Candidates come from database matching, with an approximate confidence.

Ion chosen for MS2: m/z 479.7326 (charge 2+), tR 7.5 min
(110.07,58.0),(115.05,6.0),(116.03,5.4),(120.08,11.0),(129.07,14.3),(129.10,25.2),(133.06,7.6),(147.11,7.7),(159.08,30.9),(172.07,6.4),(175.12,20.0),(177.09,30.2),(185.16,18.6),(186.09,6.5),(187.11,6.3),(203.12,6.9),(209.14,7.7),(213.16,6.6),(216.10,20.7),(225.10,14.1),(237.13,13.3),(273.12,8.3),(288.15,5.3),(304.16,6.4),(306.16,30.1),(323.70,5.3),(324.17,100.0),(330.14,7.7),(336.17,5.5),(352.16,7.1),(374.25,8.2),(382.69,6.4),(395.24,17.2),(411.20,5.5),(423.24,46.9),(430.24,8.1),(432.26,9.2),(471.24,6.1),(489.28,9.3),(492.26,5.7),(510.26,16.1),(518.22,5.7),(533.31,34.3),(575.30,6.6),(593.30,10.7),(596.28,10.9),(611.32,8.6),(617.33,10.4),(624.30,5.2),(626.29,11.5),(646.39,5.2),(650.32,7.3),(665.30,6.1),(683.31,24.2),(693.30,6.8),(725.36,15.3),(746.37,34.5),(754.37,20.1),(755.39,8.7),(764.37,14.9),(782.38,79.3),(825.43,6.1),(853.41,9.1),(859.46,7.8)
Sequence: VSHVSTGGGAS
Conf.: firm
Other candidates: n/a
Modified residues: none; Precursor mass error: -1.0 ppm; Matched intensity: 62%; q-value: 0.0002; Measured neutral mass: 957.451 Da; Order not fixed by the main ion series: V1-S2
Peak labels: y_2 at 177.09; b_2 at 187.11; b_3 at 324.17; b_4 at 423.24; b_5 at 510.26; b_6 at 611.32; b_6^2 at 306.16; b_8 at 725.36; b_9 at 782.38; b_10 at 853.41; y_2-18 at 159.08; y_3-18 at 216.10; y_4-18 at 273.12; y_5-18 at 330.14; y_7-18 at 518.22; b_5-18 at 492.26; b_6-18 at 593.30; b_7-18 at 650.32; b_9-18 at 764.37; b_9-18^2 at 382.69; a_4 at 395.24; int(GG) at 115.05; int(GA) at 129.07; int(GGG) at 172.07; int(GGA) at 186.09; int(HV-28) at 209.14; int(SH) at 225.10; int(HV) at 237.13; int(SHVS) at 411.20; immonium H at 110.07

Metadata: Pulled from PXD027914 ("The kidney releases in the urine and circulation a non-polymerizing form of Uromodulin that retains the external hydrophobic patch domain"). This sample is of Homo sapiens origin. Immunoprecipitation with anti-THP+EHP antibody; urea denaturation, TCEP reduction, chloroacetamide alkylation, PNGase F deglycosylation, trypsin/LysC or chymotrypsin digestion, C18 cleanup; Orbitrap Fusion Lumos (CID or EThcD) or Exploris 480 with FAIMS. Recorded for this sample: material: urine; method: Orbitrap Exploris 480, FAIMS 3 compensation voltages, 180 min gradient. Cleavage enzyme: trypsin. For these spectra the fragmentation method was HCD.